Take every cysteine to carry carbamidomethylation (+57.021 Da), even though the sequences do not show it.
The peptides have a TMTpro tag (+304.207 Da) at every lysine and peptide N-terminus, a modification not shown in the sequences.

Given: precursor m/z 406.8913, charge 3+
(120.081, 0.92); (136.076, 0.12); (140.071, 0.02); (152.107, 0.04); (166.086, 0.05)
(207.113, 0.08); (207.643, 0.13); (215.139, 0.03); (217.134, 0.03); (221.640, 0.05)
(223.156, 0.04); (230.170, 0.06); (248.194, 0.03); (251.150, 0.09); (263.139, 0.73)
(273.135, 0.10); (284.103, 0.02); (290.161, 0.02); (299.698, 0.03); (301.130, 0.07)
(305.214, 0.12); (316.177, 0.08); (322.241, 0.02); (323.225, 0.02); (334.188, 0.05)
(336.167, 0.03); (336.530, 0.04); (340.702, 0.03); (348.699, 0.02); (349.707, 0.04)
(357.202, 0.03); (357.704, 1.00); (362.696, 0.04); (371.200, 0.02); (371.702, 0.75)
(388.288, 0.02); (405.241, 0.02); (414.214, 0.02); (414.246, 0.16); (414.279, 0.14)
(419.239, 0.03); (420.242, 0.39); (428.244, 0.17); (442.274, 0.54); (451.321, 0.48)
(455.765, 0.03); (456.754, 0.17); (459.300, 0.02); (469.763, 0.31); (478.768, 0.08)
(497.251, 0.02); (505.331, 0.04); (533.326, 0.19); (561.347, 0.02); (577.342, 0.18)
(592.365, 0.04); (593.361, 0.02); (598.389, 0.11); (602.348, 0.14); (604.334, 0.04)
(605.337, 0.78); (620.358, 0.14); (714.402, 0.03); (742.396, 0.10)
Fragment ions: 120.081 -> immonium F | 136.076 -> immonium Y | 166.086 -> y(1) | 215.139 -> LT internal | 221.640 -> b(1)^2+ | 223.156 -> HL-CO internal | 251.150 -> HL internal | 263.139 -> y(2) | 273.135 -> YH-CO internal | 301.130 -> YH internal | 305.214 -> tag ion | 362.696 -> b(3)-H2O^2+ | 371.702 -> b(3)^2+ | 414.214 -> YHL internal | 414.279 -> a(1) | 419.239 -> b(4)-H2O^2+ | 428.244 -> b(4)^2+ | 442.274 -> b(1) | 469.763 -> b(5)-H2O^2+ | 478.768 -> b(5)^2+ | 577.342 -> a(2) | 605.337 -> b(2) | 714.402 -> a(3) | 742.396 -> b(3)
Rank 1: HYHLTPF
Probability: 95%
Molecular formula: C53[13C]7H84N12[15N]2O13
Calculated monoisotopic mass: 1217.6518 Da
Explained intensity: 59%
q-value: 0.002
From protein: Mitochondrial outer membrane protein SLC25A46 (Slc25a46, Q9CQS4)
Position in protein: 135-141
Precursor neutral mass: 1217.652 Da
Order taken from the database: none

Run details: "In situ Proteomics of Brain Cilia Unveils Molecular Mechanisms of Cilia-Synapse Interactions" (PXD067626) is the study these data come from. The sample was taken from Mus musculus. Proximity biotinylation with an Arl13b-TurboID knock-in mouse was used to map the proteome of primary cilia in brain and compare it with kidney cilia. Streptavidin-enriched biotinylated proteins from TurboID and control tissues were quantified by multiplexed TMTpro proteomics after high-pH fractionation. Recorded for this sample: extract: streptavidin-enriched biotinylated proteins; fraction: fraction 7. Digestion was done with trypsin. Fragmentation by HCD.